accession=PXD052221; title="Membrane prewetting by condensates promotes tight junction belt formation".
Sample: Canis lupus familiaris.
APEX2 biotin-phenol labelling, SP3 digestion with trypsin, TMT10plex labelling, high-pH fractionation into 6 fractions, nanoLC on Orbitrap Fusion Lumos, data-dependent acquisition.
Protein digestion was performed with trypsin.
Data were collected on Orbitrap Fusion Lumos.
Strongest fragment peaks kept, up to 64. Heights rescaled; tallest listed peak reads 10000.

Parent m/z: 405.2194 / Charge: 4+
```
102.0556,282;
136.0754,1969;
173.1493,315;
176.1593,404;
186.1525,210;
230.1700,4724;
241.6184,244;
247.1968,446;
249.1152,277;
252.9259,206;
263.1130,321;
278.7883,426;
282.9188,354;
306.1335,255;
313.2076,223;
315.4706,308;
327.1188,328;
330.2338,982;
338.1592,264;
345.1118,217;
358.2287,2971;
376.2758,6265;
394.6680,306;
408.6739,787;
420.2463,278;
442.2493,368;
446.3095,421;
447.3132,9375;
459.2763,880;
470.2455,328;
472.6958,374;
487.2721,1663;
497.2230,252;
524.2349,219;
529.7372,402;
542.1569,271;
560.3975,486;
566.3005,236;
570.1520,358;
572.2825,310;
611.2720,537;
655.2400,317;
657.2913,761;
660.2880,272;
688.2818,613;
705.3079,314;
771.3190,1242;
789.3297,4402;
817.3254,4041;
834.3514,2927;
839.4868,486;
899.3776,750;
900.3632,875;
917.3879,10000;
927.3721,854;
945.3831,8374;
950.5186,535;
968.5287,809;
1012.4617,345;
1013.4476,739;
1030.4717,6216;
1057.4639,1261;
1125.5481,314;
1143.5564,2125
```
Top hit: [TMT6plex]-QEYEQLIAK[TMT6plex] with a calcium ion in place of two protons (+37.947 Da) (unlocalised) (90%)
Protein match: Keratin, type I cytoskeletal 9 (KRT9, P35527) | Residues: 328-336 | Neutral mass: 1616.848 Da
Ion assignments: 102.0556 = immonium E; 136.0754 = immonium Y; 230.1700 = whole tag; 330.2338 = a1; 358.2287 = b1; 376.2758 = y1; 447.3132 = y2; 459.2763 = a2; 470.2455 = b2-NH3; 487.2721 = b2; 560.3975 = y3; 566.3005 = y7++; 789.3297 = a4; 817.3254 = b4; 917.3879 = a5; 927.3721 = b5-H2O; 945.3831 = b5; 950.5186 = y6-H2O; 968.5287 = y6